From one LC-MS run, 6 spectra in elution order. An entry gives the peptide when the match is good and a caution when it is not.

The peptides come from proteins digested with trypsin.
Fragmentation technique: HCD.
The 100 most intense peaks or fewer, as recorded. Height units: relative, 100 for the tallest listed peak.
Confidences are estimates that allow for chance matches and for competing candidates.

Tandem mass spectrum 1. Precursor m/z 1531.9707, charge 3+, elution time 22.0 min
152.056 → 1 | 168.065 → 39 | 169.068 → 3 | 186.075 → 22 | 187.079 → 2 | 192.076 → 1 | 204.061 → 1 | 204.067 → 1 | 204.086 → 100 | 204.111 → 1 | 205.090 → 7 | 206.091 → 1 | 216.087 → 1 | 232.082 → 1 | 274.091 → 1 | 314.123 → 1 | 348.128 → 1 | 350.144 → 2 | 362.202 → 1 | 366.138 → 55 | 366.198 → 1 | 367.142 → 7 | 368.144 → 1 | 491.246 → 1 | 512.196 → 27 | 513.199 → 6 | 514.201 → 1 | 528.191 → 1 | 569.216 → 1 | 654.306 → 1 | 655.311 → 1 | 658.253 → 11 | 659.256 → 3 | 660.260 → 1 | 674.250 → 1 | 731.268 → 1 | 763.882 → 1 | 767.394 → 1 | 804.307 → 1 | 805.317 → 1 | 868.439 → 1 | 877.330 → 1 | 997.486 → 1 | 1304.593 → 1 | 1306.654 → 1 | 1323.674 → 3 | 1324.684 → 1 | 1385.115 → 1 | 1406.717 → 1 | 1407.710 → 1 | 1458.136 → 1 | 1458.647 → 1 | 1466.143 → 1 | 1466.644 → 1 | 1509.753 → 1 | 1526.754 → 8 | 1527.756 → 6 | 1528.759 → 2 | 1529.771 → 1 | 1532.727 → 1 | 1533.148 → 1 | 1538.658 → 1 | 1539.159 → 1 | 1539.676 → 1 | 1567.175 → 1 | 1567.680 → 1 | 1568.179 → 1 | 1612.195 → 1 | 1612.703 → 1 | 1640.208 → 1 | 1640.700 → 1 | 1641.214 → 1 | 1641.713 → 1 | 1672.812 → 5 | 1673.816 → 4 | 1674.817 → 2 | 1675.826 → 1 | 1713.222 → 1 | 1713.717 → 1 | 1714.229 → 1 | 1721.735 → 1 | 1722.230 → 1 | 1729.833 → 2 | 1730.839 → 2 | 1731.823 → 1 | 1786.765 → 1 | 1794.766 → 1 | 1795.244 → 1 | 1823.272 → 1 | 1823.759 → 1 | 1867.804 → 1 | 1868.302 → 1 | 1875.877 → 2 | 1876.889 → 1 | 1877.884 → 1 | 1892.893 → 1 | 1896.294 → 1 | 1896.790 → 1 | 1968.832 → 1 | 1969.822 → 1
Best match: not identified

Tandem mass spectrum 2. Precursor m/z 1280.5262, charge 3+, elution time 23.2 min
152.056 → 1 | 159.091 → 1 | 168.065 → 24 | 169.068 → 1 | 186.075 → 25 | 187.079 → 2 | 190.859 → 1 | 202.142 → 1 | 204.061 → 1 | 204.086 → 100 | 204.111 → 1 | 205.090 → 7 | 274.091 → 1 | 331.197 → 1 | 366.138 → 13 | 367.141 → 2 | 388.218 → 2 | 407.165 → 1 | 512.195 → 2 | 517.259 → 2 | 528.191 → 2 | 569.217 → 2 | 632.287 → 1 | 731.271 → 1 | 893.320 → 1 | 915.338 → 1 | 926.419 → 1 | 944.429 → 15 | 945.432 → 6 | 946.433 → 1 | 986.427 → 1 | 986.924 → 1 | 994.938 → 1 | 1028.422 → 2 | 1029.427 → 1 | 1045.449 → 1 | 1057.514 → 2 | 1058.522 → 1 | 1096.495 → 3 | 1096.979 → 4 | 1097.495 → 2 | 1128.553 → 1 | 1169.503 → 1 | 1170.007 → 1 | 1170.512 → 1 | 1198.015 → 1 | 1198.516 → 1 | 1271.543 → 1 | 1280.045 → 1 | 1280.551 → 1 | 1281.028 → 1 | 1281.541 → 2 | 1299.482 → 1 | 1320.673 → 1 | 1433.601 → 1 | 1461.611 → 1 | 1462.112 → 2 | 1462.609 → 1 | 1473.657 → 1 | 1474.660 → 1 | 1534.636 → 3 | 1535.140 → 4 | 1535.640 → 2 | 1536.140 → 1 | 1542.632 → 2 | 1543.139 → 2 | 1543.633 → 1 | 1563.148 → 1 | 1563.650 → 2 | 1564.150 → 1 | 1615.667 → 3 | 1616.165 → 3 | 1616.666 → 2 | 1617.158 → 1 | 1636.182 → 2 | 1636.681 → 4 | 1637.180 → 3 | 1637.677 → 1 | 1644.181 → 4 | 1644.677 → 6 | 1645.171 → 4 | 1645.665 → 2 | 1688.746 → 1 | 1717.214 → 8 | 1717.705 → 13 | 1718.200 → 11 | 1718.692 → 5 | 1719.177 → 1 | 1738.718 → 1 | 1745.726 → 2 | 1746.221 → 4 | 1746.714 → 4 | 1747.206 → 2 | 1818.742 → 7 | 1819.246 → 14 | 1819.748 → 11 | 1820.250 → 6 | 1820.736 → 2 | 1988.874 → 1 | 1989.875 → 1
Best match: WN[+1850.6926]NTGC[+57.0215]QALPSQDEGPSK [high]
Mods: an N-glycan of composition HexNAc6Hex3Fuc1 on N2 and carbamidomethylation on C6 | Matched intensity: 54% | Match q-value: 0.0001
Peak identities:
- 388.22: y4
- 517.26: y5
- 632.29: y6
- 944.43: y9
- 1057.51: y10
- 1128.55: y11
- 1045.45: b9
- 1028.42: b9-NH3
- 168.07: HexNAc-2H2O
- 186.08: HexNAc-H2O
- 204.09: HexNAc
- 366.14: HexHexNAc
- 512.20: HexHexNAcFuc
- 528.19: Hex2HexNAc
- 1198.02: Y2(2+)
- 1988.87: Y0
- 169.07: HexNAc-2H2O 13C
- 187.08: HexNAc-H2O 13C
- 205.09: HexNAc 13C
- 367.14: HexHexNAc 13C
- 945.43: y9 13C
- 946.43: y9 13C2
- 1029.43: b9-NH3 13C
- 1058.52: y10 13C
- 1198.52: Y2(2+) 13C
- 1989.88: Y0 13C

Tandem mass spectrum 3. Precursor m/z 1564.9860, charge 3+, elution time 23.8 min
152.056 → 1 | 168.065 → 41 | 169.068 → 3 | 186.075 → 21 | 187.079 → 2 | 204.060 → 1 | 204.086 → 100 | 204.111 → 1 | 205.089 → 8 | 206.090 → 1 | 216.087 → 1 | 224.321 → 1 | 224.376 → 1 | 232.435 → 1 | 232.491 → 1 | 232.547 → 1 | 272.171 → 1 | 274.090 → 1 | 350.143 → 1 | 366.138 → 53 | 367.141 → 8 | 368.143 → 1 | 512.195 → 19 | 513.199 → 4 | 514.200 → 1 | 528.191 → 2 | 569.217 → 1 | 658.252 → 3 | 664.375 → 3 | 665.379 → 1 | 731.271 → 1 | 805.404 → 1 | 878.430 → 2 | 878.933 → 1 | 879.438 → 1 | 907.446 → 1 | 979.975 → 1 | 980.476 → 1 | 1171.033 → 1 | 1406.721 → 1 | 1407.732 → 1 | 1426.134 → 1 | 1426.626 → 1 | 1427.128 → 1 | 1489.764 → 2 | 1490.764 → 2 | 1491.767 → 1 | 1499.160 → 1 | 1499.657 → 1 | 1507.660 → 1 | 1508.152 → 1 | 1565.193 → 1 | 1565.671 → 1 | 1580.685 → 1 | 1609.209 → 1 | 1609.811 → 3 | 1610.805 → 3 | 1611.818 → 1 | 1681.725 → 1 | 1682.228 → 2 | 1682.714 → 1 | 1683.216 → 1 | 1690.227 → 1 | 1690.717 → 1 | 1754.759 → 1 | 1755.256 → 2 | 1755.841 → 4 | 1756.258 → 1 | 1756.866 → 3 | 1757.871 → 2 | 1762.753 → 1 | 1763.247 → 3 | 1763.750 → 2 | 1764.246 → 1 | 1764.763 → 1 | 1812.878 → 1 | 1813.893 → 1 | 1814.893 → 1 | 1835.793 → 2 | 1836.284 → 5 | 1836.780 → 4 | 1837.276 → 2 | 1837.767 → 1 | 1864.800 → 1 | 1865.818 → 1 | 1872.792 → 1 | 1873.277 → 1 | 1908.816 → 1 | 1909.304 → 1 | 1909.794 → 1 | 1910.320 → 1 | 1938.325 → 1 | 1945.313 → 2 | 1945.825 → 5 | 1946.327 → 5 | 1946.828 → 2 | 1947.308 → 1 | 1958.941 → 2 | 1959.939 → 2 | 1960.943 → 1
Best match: no confident match

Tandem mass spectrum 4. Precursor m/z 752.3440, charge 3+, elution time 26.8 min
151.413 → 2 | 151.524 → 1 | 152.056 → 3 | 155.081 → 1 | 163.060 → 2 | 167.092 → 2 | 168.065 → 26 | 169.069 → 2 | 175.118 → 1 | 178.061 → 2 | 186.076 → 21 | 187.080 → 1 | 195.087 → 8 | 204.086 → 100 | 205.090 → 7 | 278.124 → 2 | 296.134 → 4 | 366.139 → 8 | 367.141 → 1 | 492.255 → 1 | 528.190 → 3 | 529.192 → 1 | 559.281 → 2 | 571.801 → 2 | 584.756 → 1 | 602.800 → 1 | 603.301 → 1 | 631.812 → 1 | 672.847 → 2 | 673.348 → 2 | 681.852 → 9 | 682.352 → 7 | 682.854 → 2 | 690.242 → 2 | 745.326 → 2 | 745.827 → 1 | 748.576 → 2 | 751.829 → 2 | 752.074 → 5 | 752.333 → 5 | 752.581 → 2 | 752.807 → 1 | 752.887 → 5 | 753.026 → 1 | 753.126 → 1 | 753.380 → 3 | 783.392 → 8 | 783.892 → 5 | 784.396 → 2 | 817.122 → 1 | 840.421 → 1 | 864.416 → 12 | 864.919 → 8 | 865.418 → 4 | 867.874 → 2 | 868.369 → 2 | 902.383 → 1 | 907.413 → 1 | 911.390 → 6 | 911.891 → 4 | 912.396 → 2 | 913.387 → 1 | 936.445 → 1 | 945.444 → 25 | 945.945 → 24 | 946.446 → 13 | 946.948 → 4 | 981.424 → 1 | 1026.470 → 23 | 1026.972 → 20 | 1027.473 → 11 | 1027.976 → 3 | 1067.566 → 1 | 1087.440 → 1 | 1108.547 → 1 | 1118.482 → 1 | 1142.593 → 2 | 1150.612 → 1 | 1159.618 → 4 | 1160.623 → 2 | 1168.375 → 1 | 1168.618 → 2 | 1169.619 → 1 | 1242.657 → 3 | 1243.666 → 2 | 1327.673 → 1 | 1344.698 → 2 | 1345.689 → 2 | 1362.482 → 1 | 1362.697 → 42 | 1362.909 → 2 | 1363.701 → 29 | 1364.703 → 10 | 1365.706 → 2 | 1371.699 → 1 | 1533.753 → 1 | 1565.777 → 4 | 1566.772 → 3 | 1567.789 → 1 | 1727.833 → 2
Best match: GHTLTLN[+1095.3966]FTR [high]
Mods: an N-glycan of composition HexNAc3Hex3 on N7 | Matched intensity: 81% | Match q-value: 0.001
Peak identities:
- 175.12: y1
- 195.09: b2
- 296.13: b3
- 278.12: b3-H2O
- 492.26: b5-H2O
- 167.09: a2
- 168.07: HexNAc-2H2O
- 186.08: HexNAc-H2O
- 204.09: HexNAc
- 366.14: HexHexNAc
- 528.19: Hex2HexNAc
- 681.85: Y1(2+)
- 783.39: Y2(2+)
- 864.42: Y3(2+)
- 945.44: Y4(2+)
- 1026.47: Y5(2+)
- 1159.62: Y0
- 1362.70: Y1
- 1565.78: Y2
- 1727.83: Y3
- 169.07: HexNAc-2H2O 13C
- 187.08: HexNAc-H2O 13C
- 205.09: HexNAc 13C
- 367.14: HexHexNAc 13C
- 529.19: Hex2HexNAc 13C
- 682.35: Y1(2+) 13C
- 682.85: Y1(2+) 13C2
- 783.89: Y2(2+) 13C
- 784.40: Y2(2+) 13C2
- 864.92: Y3(2+) 13C
- 865.42: Y3(2+) 13C2
- 945.95: Y4(2+) 13C
- 946.45: Y4(2+) 13C2
- 946.95: Y4(2+) 13C3
- 1026.97: Y5(2+) 13C
- 1027.47: Y5(2+) 13C2
- 1027.98: Y5(2+) 13C3
- 1160.62: Y0 13C
- 1363.70: Y1 13C
- 1364.70: Y1 13C2
- 1365.71: Y1 13C3
- 1566.77: Y2 13C

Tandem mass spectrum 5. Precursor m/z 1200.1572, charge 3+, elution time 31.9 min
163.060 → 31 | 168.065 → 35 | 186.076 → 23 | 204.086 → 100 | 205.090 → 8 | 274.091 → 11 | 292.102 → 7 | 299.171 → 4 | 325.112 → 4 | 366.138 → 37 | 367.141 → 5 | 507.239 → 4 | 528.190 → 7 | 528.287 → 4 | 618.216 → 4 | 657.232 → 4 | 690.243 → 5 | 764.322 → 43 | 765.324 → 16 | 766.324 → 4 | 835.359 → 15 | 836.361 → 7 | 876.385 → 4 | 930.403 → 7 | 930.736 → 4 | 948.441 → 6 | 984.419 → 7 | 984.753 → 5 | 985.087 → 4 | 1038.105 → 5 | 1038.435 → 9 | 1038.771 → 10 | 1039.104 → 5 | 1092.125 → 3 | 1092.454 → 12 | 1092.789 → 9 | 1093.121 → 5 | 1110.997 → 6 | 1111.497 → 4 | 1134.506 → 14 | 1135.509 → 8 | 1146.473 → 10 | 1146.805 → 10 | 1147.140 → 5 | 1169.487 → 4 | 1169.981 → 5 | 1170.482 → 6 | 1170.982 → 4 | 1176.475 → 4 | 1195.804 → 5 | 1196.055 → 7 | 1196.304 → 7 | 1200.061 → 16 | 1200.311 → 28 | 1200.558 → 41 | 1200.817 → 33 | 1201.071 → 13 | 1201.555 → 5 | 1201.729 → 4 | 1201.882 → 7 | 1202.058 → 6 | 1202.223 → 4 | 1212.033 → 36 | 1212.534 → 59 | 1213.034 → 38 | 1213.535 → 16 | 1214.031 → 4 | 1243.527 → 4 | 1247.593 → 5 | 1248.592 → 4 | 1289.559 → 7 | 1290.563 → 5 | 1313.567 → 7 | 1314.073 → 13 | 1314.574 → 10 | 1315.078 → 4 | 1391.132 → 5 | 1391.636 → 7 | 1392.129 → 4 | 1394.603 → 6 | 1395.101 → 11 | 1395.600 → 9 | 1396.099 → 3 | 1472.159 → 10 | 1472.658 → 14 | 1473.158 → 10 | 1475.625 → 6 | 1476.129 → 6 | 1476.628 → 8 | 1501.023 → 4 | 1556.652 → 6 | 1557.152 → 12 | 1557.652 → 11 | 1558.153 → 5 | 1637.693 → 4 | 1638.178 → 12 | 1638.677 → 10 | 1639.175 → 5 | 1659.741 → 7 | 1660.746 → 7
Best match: GDHNDSYALLGELAPC[+57.0215]GSTDK, glycosylated (about 1378 Da of glycan, composition uncertain) [high]
Peak identities:
- 507.24: y5
- 764.32: y7
- 835.36: y8
- 948.44: y9
- 1134.51: y11
- 1247.59: y12
- 292.10: b3-H2O
- 168.07: HexNAc-2H2O
- 186.08: HexNAc-H2O
- 204.09: HexNAc
- 366.14: HexHexNAc
- 528.19: Hex2HexNAc
- 1038.11: Y5(3+)
- 1212.03: Y1(2+)
- 1313.57: Y2(2+)
- 1394.60: Y3(2+)
- 1475.63: Y4(2+)
- 1556.65: Y5(2+)
- 618.22: PC[+57.0215]GSTD internal
- 205.09: HexNAc 13C
- 367.14: HexHexNAc 13C
- 765.32: y7 13C
- 766.32: y7 13C2
- 836.36: y8 13C
- 1038.44: Y5(3+) 13C
- 1038.77: Y5(3+) 13C2
- 1039.10: Y5(3+) 13C3
- 1135.51: y11 13C
- 1212.53: Y1(2+) 13C
- 1213.03: Y1(2+) 13C2
- 1213.54: Y1(2+) 13C3
- 1248.59: y12 13C
- 1314.07: Y2(2+) 13C
- 1314.57: Y2(2+) 13C2
- 1315.08: Y2(2+) 13C3
- 1395.10: Y3(2+) 13C
- 1395.60: Y3(2+) 13C2
- 1396.10: Y3(2+) 13C3
- 1476.13: Y4(2+) 13C
- 1476.63: Y4(2+) 13C2
- 1557.15: Y5(2+) 13C
- 1557.65: Y5(2+) 13C2
- 1558.15: Y5(2+) 13C3

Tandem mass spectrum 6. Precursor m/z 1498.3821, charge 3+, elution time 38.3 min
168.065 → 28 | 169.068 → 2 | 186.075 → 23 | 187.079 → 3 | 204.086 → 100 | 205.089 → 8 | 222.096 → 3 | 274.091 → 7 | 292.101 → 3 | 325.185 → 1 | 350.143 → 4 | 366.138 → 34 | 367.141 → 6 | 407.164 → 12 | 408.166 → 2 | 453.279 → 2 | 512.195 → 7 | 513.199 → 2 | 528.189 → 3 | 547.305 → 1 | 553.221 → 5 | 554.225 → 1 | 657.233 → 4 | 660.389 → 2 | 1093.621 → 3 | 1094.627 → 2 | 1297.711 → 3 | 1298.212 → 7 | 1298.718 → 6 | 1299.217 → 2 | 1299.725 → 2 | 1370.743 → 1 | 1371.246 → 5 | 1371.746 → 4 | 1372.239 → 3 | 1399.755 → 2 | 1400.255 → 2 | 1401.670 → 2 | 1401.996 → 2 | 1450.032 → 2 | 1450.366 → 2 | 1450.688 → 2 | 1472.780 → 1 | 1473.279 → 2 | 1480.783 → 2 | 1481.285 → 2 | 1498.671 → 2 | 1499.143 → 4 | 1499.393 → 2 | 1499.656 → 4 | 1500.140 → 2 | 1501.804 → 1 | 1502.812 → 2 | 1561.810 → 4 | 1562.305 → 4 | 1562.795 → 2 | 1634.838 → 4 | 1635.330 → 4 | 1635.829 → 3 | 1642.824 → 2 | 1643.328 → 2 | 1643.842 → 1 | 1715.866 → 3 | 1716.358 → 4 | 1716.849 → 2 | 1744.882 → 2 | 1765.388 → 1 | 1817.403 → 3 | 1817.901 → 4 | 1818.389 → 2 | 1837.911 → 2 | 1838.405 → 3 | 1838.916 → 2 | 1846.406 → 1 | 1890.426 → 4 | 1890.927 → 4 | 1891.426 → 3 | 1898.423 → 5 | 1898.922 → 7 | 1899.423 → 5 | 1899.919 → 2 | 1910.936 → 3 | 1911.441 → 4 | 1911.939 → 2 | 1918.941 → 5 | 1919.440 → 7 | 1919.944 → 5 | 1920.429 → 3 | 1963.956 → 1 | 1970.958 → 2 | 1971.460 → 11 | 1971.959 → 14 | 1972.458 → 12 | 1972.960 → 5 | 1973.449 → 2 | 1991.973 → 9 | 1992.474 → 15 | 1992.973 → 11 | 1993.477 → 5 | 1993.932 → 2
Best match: no peptide assigned